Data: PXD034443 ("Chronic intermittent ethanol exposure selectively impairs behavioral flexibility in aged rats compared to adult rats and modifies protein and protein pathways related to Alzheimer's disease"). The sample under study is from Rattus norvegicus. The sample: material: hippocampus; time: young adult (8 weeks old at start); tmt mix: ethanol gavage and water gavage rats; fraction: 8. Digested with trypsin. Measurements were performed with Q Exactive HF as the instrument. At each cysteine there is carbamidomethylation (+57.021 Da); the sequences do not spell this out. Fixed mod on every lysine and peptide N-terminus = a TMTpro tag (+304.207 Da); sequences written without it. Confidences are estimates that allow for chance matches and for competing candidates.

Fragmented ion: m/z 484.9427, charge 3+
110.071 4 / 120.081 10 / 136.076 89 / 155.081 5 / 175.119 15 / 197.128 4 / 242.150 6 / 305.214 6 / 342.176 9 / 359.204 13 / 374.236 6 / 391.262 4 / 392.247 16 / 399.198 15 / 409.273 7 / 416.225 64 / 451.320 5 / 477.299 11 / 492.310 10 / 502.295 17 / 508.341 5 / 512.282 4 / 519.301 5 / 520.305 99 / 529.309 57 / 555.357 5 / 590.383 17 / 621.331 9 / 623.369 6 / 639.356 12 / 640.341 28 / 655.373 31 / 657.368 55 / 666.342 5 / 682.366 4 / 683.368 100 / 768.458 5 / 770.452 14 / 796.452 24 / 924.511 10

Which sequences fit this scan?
{"SQYLQLGPSR": "very strong"}

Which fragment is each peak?
683.368 b3, 520.305 b2, 136.076 immonium Y, 416.225 y4, 529.309 y5, 657.368 y6, 655.373 a3, 640.341 y6-NH3, 796.452 b4, 502.295 b2-H2O, 392.247 b1, 399.198 y4-NH3, 175.119 y1, 770.452 y7, 359.204 y3, 639.356 y6-H2O, 492.310 a2, 924.511 b5, 342.176 y3-NH3, 305.214 tag ion, 242.150 int LQ, 666.342 b3-NH3, 155.081 int GP, 768.458 a4, 512.282 y5-NH3

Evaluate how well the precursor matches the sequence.
The error is +0.4 ppm, given a calculated m/z of 484.9425.

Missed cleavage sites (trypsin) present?
Missed sites: 0.

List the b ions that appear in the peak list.
b1, b2, b3, b4 and b5.

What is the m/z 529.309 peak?
m/z 529.309 is due to y5, that is, the last 5 residues (LGPSR), charge 1+.